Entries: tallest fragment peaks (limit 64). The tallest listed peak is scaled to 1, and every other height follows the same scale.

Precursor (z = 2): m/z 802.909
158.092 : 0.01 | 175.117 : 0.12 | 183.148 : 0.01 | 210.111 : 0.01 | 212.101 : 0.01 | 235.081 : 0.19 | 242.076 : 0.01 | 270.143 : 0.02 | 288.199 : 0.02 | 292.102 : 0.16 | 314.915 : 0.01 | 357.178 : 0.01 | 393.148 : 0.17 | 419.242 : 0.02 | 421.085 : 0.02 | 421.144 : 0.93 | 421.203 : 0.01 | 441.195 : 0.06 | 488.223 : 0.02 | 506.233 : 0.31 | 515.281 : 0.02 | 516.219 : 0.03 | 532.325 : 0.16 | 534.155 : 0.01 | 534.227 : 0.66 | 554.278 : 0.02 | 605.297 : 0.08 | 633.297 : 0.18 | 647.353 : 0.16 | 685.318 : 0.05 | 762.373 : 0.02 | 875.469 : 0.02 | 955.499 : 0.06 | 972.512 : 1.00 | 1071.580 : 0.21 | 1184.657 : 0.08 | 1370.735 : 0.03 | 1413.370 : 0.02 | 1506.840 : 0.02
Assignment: HN[Ammonia-loss]GEIVPLDDIMLR
Assignment confidence: moderate
Matched peaks:
- y1 +R, 175.117
- y2 +L, 288.199
- y3 +M, 419.242
- y4 +I, 532.325
- y5 +D, 647.353
- y6 +D, 762.373
- y7 +L, 875.469
- y8 +P, 972.512
- y9 +V, 1071.580
- y10 +I, 1184.657
- y12 +GE, 1370.735
- b2 +HN[Ammonia-loss], 235.081
- b3 +G, 292.102
- b4 +E, 421.144
- b5 +I, 534.227
- b6 +V, 633.297
- y1-NH3, 158.092
- y8-NH3, 955.499
- b5-H2O, 516.219
- a4, 393.148
- a5, 506.233
- a6, 605.297
- internal-PLDD, 441.195
- internal-PLDDI, 554.278
- internal-PLDDIM, 685.318

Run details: The proteins underwent trypsin digestion. The technique used to fragment the peptides was HCD.